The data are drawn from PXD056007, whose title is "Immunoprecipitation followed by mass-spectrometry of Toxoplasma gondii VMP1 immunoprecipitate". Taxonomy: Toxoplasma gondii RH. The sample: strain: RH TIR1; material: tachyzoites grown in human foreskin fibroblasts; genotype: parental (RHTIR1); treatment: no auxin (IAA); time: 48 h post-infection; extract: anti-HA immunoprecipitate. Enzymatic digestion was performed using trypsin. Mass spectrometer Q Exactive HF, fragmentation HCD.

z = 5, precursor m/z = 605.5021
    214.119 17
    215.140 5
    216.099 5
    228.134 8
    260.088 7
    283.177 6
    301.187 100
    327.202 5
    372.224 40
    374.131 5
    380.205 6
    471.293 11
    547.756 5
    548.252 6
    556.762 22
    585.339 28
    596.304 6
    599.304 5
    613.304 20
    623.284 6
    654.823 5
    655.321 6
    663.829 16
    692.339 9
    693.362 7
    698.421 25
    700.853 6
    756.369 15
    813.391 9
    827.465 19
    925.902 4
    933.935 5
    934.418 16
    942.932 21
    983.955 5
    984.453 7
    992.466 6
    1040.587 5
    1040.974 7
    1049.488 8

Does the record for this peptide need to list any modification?
No, none.

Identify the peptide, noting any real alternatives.
KNHKEEMSQLTGQNSGDVNVEINVAPGK
How sure: near certain, 99%

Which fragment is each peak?
  301.187 y_3
  372.224 y_4
  471.293 y_5
  585.339 y_6
  698.421 y_7
  827.465 y_8
  380.205 b_3
  984.453 b_8
  556.762 b_9^2+
  613.304 b_10^2+
  663.829 b_11^2+
  692.339 b_12^2+
  756.369 b_13^2+
  813.391 b_14^2+
  942.932 b_17^2+
  992.466 b_18^2+
  1049.488 b_19^2+
  283.177 y_3-18
  547.756 b_9-18^2+
  548.252 b_9-17^2+
  654.823 b_11-18^2+
  655.321 b_11-17^2+
  934.418 b_17-17^2+
  983.955 b_18-17^2+
  1040.974 b_19-17^2+
  214.119 internal VN
  215.140 internal LT
  216.099 internal SQ
  228.134 internal IN
  260.088 internal SGD
  327.202 internal INV
  374.131 internal NSGD

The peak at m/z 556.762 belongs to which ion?
The peak at m/z 556.762 is assigned to b_9^2+, which represents the first 9 residues (KNHKEEMSQ), charge 2+.

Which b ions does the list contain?
b3, b8, b9, b10, b11, b12, b13, b14, b17, b18 and b19.

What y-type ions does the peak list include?
y3, y4, y5, y6, y7 and y8.

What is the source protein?
Keratin, type I cytoskeletal 9 (KRT9, P35527, Homo sapiens), residues 290 to 317.